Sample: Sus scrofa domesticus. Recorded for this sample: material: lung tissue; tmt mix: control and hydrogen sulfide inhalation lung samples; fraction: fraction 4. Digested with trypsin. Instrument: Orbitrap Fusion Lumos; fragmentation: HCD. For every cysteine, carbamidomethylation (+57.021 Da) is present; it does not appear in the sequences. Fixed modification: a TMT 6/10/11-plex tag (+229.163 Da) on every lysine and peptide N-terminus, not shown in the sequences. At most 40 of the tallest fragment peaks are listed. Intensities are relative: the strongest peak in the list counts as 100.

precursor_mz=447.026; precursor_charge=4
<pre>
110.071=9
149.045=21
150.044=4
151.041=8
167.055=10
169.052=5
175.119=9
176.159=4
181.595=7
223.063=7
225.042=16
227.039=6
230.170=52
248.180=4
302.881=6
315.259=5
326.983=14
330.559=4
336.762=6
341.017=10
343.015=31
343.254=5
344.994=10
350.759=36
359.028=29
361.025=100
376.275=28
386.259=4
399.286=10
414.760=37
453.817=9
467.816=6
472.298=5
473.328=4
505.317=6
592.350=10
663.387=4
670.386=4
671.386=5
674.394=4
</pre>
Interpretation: IKPHTSASEK 99%
Elemental formula: C71[13C]12H140N17[15N]3O22
Calculated monoisotopic mass: 1784.0765 Da
Observed mass: 1784.075 Da
Stretches of unproven order: T5-S6
Peak assignments: [(230.170, "cleaved tag"), (350.759, "b2²⁺"), (376.275, "y1"), (592.350, "y3"), (399.286, "b3²⁺"), (110.071, "imm H"), (467.816, "b4²⁺"), (505.317, "y2"), (315.259, "a1"), (343.254, "b1"), (663.387, "y4")]